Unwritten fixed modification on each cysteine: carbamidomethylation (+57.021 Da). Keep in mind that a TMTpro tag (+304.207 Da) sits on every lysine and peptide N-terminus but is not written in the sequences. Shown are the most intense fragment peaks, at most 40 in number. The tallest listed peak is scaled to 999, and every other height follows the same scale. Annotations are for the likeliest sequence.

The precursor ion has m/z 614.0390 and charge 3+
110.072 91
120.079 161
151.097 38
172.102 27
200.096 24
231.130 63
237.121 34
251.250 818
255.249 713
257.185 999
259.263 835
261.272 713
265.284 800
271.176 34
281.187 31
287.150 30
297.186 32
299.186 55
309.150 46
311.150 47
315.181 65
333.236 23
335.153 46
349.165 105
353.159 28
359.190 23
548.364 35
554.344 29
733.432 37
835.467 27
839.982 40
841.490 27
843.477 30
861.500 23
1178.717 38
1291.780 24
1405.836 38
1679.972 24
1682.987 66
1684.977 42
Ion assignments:
733.432  y6
861.500  y7
554.344  b4^2
1178.717  b5
1291.780  b6
1405.836  b7
271.176  y2-17
120.079  imm F
ID: QKNQAINFLR
Chance of being right: 0.90
Elemental formula: C70[13C]14H140N20[15N]4O21 | Theoretical neutral mass: 1839.0976 Da | Mass error: -1.3 ppm | Matched intensity: 6% | Cleavages seen: 5 of 9 | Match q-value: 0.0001

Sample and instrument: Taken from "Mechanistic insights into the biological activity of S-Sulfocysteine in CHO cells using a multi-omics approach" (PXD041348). Taxon: Cricetulus griseus. Conditions of this sample: run type: fraction series; strain: CHO-K1 GS; material: cells; extract: tryptic peptides, high pH reversed-phase fraction; fraction: fraction 4. Enzyme: trypsin. Measured on timsTOF Pro.